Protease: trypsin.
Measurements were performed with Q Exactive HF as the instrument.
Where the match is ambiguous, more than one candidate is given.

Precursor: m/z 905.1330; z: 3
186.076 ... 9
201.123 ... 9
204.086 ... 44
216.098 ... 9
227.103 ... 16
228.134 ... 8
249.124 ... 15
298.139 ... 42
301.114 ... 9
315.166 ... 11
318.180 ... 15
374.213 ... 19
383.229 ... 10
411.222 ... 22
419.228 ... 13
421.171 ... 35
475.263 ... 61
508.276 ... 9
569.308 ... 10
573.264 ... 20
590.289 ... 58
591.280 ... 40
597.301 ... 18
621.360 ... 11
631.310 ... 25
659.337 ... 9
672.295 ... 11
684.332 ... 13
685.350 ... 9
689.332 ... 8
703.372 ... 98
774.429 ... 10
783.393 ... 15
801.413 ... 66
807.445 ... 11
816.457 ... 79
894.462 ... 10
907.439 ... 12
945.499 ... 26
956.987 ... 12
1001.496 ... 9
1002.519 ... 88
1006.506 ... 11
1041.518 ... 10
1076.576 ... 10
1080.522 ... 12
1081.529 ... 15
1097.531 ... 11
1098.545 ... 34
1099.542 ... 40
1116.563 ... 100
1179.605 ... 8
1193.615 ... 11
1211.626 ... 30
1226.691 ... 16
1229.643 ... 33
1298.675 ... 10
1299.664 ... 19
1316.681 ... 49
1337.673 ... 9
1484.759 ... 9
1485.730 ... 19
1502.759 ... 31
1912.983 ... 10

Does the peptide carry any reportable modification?
None to report.

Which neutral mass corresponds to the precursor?
The m/z less the proton mass (1.00728), all multiplied by 3, is 2712.377 Da.

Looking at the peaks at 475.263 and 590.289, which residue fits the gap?
They sit 115.026 apart, and that matches aspartate (D) (residue mass 115.027).

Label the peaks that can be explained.
ion	m/z
y4	374.213
y5 +T	475.263
y6 +D	590.289
y7 +I	703.372
y8 +I	816.457
y9 +E	945.499
y10 +G	1002.519
y11 +N	1116.563
y12 +L	1229.643
y13 +S	1316.681
y14 +W	1502.759
y18	1912.983
y18(2+)	956.987
b3 +AVF	318.180
b4 +T	419.228
b6 +GD	591.280
b8 +PI	801.413
b11 +PEA	1098.545
b12 +I	1211.626
y11-NH3	1099.542
y13-H2O	1298.675
y13-NH3	1299.664
y14-NH3	1485.730
b6-H2O	573.264
b12-H2O	1193.615
int(SL)	201.123
int(PE)	227.103
int(LN)	228.134
int(FT)	249.124
int(PEA)	298.139
int(NGE)	301.114
int(SLN)	315.166
int(IPEA)	411.222
int(FTGD)	421.171
int(PIPEA)	508.276
int(PEAIW)	597.301
int(PIPEAI)	621.360
int(PEAIWS)	684.332

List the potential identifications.
AVFTGDPIPEAIWSLNGEIIDTGAAR (confident, 99%)

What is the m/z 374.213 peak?
The ion y4 gives the peak at m/z 374.213; it corresponds to the last 4 residues (GAAR), charge 1+.

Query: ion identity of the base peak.
What appears at m/z 1116.563 is y11, namely the last 11 residues (NGEIIDTGAAR), charge 1+.